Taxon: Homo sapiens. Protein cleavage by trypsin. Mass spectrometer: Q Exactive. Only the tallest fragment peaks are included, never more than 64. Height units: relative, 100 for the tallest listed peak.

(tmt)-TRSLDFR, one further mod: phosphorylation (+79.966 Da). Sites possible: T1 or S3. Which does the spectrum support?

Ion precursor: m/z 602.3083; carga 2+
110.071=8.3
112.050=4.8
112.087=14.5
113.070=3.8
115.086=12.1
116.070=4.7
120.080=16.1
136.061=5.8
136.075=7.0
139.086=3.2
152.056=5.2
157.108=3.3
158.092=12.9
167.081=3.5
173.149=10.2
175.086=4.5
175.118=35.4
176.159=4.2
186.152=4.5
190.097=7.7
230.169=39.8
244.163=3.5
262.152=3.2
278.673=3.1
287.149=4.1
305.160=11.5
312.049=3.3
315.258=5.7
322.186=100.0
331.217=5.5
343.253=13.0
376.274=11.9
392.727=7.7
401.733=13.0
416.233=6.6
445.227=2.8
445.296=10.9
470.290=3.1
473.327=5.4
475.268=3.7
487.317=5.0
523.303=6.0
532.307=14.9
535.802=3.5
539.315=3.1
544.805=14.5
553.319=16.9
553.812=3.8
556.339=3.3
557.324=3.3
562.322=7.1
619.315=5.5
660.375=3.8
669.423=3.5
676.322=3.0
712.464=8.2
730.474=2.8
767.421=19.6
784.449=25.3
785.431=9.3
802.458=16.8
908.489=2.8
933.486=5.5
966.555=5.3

b(1) at 331.217 and b(2) at 487.317: consistent with S3, not with T1. (tmt)-TRS(ph)LDFR, modified at S3.

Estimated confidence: 99%
Explained peaks: 112.087 [imm R-NH3], 120.080 [imm F], 157.108 [y(1)-H2O], 158.092 [y(1)-NH3], 175.118 [y(1)], 230.169 [whole tag], 305.160 [y(2)-NH3], 322.186 [y(2)], 331.217 [b(1)], 392.727 [b(5)-H3PO4++], 470.290 [b(2)-NH3], 487.317 [b(2)], 553.319 [precursor-H3PO4++], 556.339 [b(3)-H3PO4], 619.315 [y(5)-H3PO4], 669.423 [b(4)-H3PO4], 784.449 [b(5)-H3PO4]